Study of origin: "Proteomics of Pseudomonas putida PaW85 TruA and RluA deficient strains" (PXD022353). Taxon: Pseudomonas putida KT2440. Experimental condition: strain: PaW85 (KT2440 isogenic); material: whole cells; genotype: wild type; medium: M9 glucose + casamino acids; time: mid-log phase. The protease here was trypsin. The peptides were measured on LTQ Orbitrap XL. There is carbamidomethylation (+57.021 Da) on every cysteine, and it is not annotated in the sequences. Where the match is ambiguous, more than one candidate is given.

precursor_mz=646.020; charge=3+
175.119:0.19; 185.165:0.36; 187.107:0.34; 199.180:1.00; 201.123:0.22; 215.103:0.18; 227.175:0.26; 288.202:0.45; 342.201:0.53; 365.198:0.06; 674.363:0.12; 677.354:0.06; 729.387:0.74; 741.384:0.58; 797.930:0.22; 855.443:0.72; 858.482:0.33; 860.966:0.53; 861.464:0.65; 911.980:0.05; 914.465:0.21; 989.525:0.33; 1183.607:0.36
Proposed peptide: ILDIGAGLGHMALWLAER
Est. probability: 0.99
Modifications: none | Elemental formula: C88H142N24O23S | Backbone bonds with an ion: 10 of 17 | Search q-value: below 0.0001 | From protein: tRNA 5-carboxymethoxyuridine methyltransferase (cmoM, Q88QB6) | Location: 45-62
Identified fragments: y1 (175.12) | a2 (199.18) | b2 (227.18) | b3 (342.20) | y5 (674.36) | y12^2 (677.35) | y14^2 (741.38) | y15^2 (797.93) | y16^2 (855.44) | y7 (858.48) | y17^2 (911.98) | y8 (989.53) | y10 (1183.61)